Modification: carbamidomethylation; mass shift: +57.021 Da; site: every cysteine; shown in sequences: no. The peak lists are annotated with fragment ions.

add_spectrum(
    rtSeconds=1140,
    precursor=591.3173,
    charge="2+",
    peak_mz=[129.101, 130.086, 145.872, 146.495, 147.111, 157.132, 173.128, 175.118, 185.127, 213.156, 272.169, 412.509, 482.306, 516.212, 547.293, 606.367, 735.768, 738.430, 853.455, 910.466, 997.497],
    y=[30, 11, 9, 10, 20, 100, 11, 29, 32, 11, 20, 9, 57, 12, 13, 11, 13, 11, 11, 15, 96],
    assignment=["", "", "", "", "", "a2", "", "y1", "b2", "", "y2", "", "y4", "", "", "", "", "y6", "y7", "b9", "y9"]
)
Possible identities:
- AISGDQQPLPR, 99%
PTMs: none
Elemental formula: C50H84N16O17
Monoisotopic mass: 1180.6200 Da
Precursor error: +0.0 ppm
Explained intensity: 70%
Cleavages seen: 6 of 10
Stretches of unproven order: A1-I2, S3-G4, P8-L9

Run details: Peptides were produced with trypsin as the protease. The fragmentation method was HCD, and the measurements were made on Orbitrap Exploris 480.